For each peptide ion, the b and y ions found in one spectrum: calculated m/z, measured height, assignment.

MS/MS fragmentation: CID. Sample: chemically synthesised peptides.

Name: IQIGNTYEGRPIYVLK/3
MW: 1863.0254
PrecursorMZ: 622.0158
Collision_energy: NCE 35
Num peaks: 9
242.150 8 b2
355.234 2 b3
473.298 1 y8++
669.874 1 y11++
726.896 2 y12++
755.407 16 y13++
802.925 2 b14++
811.949 100 y14++
875.978 5 y15++

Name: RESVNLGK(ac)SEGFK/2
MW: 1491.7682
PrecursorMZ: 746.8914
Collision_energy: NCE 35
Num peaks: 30
286.151 7 b2
294.181 9 y2
351.203 50 y3
373.183 5 b3
454.248 2 y8++
463.756 3 b8++
472.251 15 b4
480.245 14 y4
507.272 3 b9++
511.269 2 y9++
567.277 49 y5
571.794 1 b10++
586.294 29 b5
600.304 20 b11++
604.320 4 y11++
673.839 6 b12++
699.378 52 b6
737.383 95 y6
756.400 16 b7
794.404 43 y7
907.488 18 y8
926.505 88 b8
1013.537 28 b9
1021.531 18 y9
1120.600 7 y10
1142.580 100 b10
1199.601 50 b11
1207.632 9 y11
1336.674 10 y12
1346.670 57 b12

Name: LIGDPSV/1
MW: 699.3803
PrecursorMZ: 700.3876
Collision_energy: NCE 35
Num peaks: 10
205.118 1 y2
227.175 3 b2
284.197 7 b3
302.171 100 y3
399.224 23 b4
417.198 6 y4
474.219 13 y5
496.277 11 b5
583.309 30 b6
587.304 5 y6

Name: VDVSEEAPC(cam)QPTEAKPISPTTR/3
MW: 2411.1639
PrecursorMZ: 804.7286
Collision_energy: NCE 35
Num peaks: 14
530.246 2 b5
649.359 9 y12++
659.288 4 b6
713.388 3 y13++
730.325 13 b7
771.436 5 y7
793.404 1 y14++
841.930 100 y15++
877.449 36 y16++
941.970 23 y17++
1006.491 10 y18++
1050.007 19 y19++
1099.611 2 y10
1115.467 2 b10

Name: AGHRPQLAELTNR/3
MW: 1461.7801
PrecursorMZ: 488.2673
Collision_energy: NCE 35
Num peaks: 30
175.119 5 y1
252.150 5 y4++
260.143 5 b5++
266.125 7 b3
289.162 7 y2
316.672 7 y5++
324.172 35 b6++
352.190 9 y6++
380.714 49 b7++
390.210 44 y3
408.732 5 y7++
416.233 70 b8++
422.226 26 b4
472.762 7 y8++
480.754 51 b9++
503.294 58 y4
521.288 16 y9++
537.296 23 b10++
587.820 9 b11++
599.339 77 y10++
632.336 100 y5
644.841 5 b12++
647.337 16 b6
667.868 37 y11++
696.379 16 y12++
703.373 44 y6
760.421 9 b7
816.457 12 y7
831.458 7 b8
960.501 5 b9

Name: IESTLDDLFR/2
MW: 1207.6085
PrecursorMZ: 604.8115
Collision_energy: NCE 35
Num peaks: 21
175.119 4 y1
243.134 34 b2
322.187 9 y2
330.166 6 b3
389.708 2 y6++
431.214 6 b4
435.271 8 y3
440.232 3 y7++
483.748 6 y8++
544.298 12 b5
548.269 7 y9++
550.298 8 y4
659.325 4 b6
665.325 31 y5
774.352 3 b7
778.409 19 y6
879.457 12 y7
887.436 3 b8
966.489 100 y8
1034.504 5 b9
1095.532 5 y9

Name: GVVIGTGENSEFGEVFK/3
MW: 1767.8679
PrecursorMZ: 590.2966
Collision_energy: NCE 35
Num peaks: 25
256.166 10 b3
294.181 5 y2
363.695 27 y6++
369.250 10 b4
393.250 4 y3
426.271 4 b5
428.216 5 y7++
471.732 6 y8++
522.292 29 y4
527.319 5 b6
528.753 8 y9++
579.314 70 y5
584.340 3 b7
621.786 4 y11++
672.309 4 y12++
700.820 13 y13++
713.383 1 b8
726.382 100 y6
757.362 24 y14++
806.896 10 y15++
827.426 3 b9
855.425 13 y7
856.430 4 y16++
942.457 3 y8
1043.500 4 b11

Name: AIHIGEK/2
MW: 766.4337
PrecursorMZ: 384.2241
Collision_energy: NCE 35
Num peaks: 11
147.113 5 y1
185.128 10 b2
292.164 100 y5++
322.187 17 b3
333.177 12 y3
348.706 12 y6++
435.271 6 b4
446.261 22 y4
492.293 2 b5
583.320 72 y5
621.336 11 b6

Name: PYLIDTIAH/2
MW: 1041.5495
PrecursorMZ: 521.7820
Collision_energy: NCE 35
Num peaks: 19
156.077 5 y1
221.126 1 y4++
227.114 7 y2
261.123 45 b2
335.182 2 y6++
340.198 4 y3
374.207 35 b3
391.724 2 y7++
441.246 18 y4
473.256 3 y8++
487.292 13 b4
556.273 32 y5
602.318 15 b5
669.357 75 y6
703.366 5 b6
782.441 100 y7
816.450 2 b7
887.487 7 b8
945.504 14 y8

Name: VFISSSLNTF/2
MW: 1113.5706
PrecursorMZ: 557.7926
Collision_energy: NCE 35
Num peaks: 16
166.086 30 y1
247.144 61 b2
267.134 30 y2
360.228 57 b3
381.177 52 y3
447.260 48 b4
494.261 39 y4
534.292 74 b5
581.293 65 y5
621.324 39 b6
668.325 57 y6
734.408 48 b7
755.357 91 y7
848.451 43 b8
868.441 22 y8
949.499 100 b9

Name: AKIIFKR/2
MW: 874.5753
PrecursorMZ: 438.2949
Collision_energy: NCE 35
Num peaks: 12
175.119 16 y1
200.139 29 b2
303.214 6 y2
313.223 19 b3
338.729 17 y5++
402.776 21 y6++
426.307 17 b4
450.282 25 y3
563.366 63 y4
573.376 3 b5
676.450 100 y5
701.471 8 b6

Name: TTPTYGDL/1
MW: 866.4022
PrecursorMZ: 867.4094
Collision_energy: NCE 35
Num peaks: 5
467.214 4 y4
564.266 3 b5
621.288 2 b6
665.314 100 y6
736.315 7 b7

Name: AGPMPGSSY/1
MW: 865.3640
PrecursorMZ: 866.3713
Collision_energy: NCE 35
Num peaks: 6
510.219 100 y5
511.233 3 b6
598.265 7 b7
641.260 1 y6
685.297 13 b8
738.313 14 y7